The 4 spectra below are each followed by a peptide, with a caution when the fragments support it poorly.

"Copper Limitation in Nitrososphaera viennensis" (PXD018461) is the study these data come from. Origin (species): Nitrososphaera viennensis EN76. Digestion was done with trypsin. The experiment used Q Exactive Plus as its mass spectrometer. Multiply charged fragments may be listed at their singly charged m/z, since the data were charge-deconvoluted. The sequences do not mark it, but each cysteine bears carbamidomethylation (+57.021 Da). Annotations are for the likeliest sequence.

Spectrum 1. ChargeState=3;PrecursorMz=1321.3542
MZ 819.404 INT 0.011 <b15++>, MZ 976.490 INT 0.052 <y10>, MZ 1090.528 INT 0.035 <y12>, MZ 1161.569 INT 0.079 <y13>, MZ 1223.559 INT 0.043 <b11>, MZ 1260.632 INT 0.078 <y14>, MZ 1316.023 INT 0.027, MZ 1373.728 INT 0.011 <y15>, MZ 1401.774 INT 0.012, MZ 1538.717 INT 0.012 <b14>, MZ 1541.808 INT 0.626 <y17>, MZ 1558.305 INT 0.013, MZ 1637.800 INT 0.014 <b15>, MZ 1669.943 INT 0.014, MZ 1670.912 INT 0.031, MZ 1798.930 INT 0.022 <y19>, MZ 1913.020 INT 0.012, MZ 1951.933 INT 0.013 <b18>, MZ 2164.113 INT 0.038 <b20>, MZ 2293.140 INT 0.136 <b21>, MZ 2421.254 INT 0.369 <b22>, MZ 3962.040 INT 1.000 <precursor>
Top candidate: VVDEADRSVHDALMVAKDVLEKPAIVAGGGAPEAYAAAR
P(correct): 90%
Also possible: -

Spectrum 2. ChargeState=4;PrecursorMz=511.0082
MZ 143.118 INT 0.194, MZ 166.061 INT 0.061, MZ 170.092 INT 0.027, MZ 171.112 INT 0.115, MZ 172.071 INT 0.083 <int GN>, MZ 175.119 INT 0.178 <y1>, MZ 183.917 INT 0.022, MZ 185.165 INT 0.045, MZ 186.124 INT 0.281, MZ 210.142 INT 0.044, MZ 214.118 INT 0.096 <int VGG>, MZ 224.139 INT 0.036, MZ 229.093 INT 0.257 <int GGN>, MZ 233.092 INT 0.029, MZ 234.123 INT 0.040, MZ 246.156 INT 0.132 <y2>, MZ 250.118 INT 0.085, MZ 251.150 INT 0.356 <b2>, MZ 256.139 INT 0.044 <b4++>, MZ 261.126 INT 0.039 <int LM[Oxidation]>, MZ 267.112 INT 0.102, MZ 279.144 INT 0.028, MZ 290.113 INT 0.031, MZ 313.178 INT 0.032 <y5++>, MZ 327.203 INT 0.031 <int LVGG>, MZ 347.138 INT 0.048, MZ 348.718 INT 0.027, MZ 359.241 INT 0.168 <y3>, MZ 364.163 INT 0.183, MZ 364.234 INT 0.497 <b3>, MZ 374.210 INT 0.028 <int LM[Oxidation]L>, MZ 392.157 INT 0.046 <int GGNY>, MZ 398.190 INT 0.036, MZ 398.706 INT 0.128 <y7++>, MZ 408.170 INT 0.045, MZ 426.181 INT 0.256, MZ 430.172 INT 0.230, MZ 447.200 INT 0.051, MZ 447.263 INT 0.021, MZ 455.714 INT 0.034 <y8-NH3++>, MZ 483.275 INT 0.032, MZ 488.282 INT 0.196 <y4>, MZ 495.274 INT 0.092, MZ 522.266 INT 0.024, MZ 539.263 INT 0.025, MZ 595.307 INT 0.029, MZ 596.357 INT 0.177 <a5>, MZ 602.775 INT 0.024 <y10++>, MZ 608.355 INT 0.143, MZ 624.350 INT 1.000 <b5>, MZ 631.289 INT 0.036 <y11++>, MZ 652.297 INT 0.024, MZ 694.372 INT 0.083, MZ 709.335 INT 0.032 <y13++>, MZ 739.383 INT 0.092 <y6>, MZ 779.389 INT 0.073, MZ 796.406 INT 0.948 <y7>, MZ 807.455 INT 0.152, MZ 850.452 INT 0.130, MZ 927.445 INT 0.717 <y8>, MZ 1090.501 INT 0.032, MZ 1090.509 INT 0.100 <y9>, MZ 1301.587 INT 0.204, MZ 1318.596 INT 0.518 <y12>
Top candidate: IHLM[Oxidation]LVGGNYMGNHELAR
P(correct): 99%
Also possible: -

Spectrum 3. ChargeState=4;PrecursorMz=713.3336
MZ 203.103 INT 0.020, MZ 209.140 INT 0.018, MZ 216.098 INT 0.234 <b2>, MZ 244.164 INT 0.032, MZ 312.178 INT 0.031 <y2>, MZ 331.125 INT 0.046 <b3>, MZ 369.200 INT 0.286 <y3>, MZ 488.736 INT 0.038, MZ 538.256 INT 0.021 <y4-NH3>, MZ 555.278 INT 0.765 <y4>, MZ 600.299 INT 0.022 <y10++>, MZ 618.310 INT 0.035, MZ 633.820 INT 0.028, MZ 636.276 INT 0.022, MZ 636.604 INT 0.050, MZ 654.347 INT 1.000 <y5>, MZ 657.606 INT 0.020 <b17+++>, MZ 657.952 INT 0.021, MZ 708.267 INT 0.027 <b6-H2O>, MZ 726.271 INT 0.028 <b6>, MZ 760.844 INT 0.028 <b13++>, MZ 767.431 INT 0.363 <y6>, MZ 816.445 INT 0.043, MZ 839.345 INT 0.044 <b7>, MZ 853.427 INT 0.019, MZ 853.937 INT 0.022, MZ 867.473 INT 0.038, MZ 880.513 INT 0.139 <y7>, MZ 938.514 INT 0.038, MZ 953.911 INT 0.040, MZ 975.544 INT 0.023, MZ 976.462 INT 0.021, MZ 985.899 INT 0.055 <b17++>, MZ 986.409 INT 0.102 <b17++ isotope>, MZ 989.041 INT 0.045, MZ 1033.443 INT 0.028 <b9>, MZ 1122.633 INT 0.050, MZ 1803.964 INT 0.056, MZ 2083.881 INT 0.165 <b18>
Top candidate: SQDEEHIGHVMKEMDGM[Oxidation]IIVWGHR
P(correct): 55%
Also possible: SQDEEHIGHVMKEM[Oxidation]DGMIIVWGHR - 40%
Too few site-determining ions to place the modification firmly.

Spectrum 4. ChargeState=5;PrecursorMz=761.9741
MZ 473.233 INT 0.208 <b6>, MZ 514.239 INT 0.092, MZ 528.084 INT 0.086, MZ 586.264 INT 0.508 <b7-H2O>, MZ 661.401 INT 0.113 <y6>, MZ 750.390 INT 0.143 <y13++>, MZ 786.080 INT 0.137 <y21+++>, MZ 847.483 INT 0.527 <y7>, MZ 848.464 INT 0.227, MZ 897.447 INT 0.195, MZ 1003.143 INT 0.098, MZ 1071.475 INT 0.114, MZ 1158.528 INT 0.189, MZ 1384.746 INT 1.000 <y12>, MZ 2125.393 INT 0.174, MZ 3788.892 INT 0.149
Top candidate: AGATATMPVMDAFWGDRMGQLVDPFGHVWSVATRK
P(correct): 60%
Also possible: -